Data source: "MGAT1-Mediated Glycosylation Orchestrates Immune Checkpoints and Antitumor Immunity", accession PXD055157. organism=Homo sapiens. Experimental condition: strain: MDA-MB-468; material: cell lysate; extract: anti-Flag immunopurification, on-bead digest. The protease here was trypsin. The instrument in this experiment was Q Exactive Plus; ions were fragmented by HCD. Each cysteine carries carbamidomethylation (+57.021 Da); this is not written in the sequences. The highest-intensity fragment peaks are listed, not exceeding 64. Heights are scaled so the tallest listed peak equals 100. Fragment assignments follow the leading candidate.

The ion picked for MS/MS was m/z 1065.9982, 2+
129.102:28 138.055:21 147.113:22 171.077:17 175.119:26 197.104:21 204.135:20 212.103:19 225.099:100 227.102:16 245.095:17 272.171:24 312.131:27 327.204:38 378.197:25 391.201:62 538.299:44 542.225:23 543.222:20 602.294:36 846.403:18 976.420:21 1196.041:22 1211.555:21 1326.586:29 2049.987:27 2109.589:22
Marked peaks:
  147.113 y(1) +K
  391.201 y(3) +PM(ox)
  602.294 y(5) +PN
  225.099 b(2) +SH
  312.131 b(3) +S
  542.225 b(5) +TE
  129.102 y(1)-H2O
  327.204 y(3)-CH4SO
  538.299 y(5)-CH4SO
  197.104 a(2)
Top hit: SHSTEPNLSSFLNDPNPM(ox)K (confidence 0.90)
Calculated monoisotopic mass: 2129.9688 Da
Explained intensity: 52%
Bond coverage: 6 of 18
Observed mass: 2129.982 Da